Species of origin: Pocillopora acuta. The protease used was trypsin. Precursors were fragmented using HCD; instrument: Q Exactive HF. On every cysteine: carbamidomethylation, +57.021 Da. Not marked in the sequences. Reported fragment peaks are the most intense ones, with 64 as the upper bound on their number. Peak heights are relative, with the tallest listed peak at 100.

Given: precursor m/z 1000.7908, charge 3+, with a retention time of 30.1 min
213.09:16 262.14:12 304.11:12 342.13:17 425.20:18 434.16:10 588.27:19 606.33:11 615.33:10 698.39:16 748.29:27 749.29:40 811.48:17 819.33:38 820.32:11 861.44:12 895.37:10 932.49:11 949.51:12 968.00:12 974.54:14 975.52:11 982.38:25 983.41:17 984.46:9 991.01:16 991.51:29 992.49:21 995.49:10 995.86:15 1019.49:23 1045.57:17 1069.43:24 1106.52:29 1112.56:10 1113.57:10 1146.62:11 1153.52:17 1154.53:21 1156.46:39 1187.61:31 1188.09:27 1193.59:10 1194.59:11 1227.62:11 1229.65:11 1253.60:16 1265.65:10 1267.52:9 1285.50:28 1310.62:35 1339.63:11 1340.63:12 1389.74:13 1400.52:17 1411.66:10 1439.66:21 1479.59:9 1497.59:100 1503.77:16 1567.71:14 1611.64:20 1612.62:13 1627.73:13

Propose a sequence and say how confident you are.
  LKNNIDIYATTAANPDESSYACYYDK - 0.99

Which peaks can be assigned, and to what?
213.09 = internal-PD, 262.14 = y2, 304.11 = internal-ESS, 342.13 = internal-PDE, 425.20 = y3, 588.27 = y4, 615.33 = b11-18(2+), 698.39 = b6, 748.29 = y5, 749.29 = y12(2+), 811.48 = b7, 819.33 = y6, 974.54 = b8, 1045.57 = b9, 1069.43 = y8, 1146.62 = b10, 1156.46 = y9, 1229.65 = b11-18, 1285.50 = y10, 1389.74 = b13, 1400.52 = y11, 1479.59 = y12-18, 1497.59 = y12, 1503.77 = b14, 1611.64 = y13

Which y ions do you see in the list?
y2, y3, y4, y5, y6, y8, y9, y10, y11, y12 and y13.

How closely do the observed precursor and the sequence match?
m/z (calc) = 1000.7904; error = +0.4 ppm.